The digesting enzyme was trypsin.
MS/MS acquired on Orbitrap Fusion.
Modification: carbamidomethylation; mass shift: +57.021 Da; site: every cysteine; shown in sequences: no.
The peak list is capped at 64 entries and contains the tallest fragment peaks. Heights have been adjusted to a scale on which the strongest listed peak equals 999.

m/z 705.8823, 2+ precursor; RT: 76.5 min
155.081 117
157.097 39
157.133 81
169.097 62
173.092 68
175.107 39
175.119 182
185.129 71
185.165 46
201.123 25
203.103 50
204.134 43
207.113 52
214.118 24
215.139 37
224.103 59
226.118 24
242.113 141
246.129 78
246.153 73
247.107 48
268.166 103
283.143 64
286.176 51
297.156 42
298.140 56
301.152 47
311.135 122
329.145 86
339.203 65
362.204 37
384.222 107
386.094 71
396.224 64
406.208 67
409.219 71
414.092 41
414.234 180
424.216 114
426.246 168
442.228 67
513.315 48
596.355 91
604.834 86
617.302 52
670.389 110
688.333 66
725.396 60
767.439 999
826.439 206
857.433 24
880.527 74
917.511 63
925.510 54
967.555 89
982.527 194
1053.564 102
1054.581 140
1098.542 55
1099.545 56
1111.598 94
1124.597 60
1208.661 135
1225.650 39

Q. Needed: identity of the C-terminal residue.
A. It is arginine (R).

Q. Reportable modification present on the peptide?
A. The answer is no.

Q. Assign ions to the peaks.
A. 175.12 (y1 +R), 670.39 (y6), 767.44 (y7 +P), 384.22 (y7^2), 880.53 (y8 +L), 967.56 (y9 +S), 1054.58 (y10 +S), 1111.60 (y11 +G), 1208.66 (y12 +P), 604.83 (y12^2), 203.10 (b2 +TT), 175.11 (a2), 224.10 (internal PGS-H2O), 242.11 (internal PGS), 329.15 (internal PGSS), 442.23 (internal PGSSL)

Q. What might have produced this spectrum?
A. TTPGSSLPPALVDR [99%]

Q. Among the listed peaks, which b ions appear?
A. b2.